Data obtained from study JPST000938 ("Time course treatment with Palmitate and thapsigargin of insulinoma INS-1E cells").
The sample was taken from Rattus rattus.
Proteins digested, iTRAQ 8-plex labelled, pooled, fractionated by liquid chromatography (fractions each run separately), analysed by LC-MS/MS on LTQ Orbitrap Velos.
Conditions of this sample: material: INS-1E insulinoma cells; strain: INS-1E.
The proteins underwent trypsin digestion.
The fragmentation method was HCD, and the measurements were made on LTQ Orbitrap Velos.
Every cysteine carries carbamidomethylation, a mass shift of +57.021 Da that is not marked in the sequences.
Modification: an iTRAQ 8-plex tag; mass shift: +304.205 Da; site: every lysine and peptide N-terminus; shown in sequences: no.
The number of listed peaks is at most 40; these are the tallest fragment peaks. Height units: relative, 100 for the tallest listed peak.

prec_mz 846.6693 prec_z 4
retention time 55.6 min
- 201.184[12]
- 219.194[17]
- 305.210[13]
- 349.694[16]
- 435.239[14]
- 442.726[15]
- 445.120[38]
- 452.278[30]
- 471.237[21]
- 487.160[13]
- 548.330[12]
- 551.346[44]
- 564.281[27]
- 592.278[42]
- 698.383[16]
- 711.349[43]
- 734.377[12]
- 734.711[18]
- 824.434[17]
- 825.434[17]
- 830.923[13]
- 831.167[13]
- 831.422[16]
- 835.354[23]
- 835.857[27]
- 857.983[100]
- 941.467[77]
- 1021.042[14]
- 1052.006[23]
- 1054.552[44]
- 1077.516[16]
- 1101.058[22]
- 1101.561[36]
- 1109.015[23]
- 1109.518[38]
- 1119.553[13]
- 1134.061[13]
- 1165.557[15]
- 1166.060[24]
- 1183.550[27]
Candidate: FVM(ox)EGGLLDKPDNCPDMLFELM(diox)R
Estimated confidence: 25%
Next best: FVM(ox)EGGLLDKPDNCPDM(diox)LFELMR 15%; none of these 60%
Localization is not certain.
Identified fragments (top candidate): {"y9": 1183.550, "y9^2": 592.278, "y13^2": 835.354, "y15^2": 1109.015, "y16^2": 1165.557, "b1": 452.278, "b2": 551.346, "b3": 698.383, "b6": 941.467, "b7": 1054.552, "b10^2": 857.983, "b13^2": 1021.042, "b14^2": 1101.058, "int. PDNC": 487.160, "int. DK": 548.330, "whole tag": 305.210, "y13^2 isotope": 835.857, "b14^2 isotope": 1101.561, "y15^2 isotope": 1109.518, "y16^2 isotope": 1166.060}